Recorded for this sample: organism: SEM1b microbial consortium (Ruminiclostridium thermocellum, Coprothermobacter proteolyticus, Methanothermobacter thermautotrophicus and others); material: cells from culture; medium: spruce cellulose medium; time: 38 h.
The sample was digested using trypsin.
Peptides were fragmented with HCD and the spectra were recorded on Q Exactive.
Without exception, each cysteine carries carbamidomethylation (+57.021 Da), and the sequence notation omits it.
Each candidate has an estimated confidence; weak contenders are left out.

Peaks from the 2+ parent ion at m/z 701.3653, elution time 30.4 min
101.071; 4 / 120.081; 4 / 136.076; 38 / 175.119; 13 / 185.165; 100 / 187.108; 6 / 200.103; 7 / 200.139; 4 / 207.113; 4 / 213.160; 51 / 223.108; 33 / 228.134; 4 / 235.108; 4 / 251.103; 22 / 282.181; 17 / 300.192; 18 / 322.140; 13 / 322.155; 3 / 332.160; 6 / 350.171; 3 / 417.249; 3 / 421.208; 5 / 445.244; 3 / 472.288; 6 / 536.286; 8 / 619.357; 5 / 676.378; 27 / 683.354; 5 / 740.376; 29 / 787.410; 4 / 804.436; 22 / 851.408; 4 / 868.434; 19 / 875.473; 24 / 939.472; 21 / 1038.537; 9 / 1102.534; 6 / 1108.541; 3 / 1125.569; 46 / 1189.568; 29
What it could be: {"IVSYAQGFTLM[Oxidation]R": 0.99}
Chemical formula: C63H100N16O18S; Calculated monoisotopic mass: 1400.7122 Da; Precursor error: +2.7 ppm; Backbone bonds with an ion: 9 of 11; From protein: 6-phosphogluconate dehydrogenase, decarboxylating (gnd, L7VV64); Organism: Thermoclostridium stercorarium; Measured neutral mass: 1400.716 Da; Stretches of unproven order: I1-V2, T9-L10
Ions assigned: {"101.07": "Q immonium", "120.08": "F immonium", "136.08": "Y immonium", "175.12": "y1", "185.17": "a2", "187.11": "int VS", "200.10": "int AQ", "207.11": "int YA-CO", "213.16": "b2", "223.11": "int SY-CO", "235.11": "int YA", "251.10": "int SY", "282.18": "b3-H2O", "300.19": "b3", "322.14": "int SYA", "322.16": "y2", "332.16": "int VSY-H2O", "350.17": "int VSY", "421.21": "int VSYA", "445.24": "b4-H2O", "472.29": "y4-CH4SO", "536.29": "y4", "619.36": "y5-CH4SO", "676.38": "y6-CH4SO", "683.35": "y5", "740.38": "y6", "804.44": "y7-CH4SO", "851.41": "y7-NH3", "868.43": "y7", "875.47": "y8-CH4SO", "939.47": "y8", "1038.54": "y9-CH4SO", "1102.53": "y9", "1125.57": "y10-CH4SO", "1189.57": "y10"}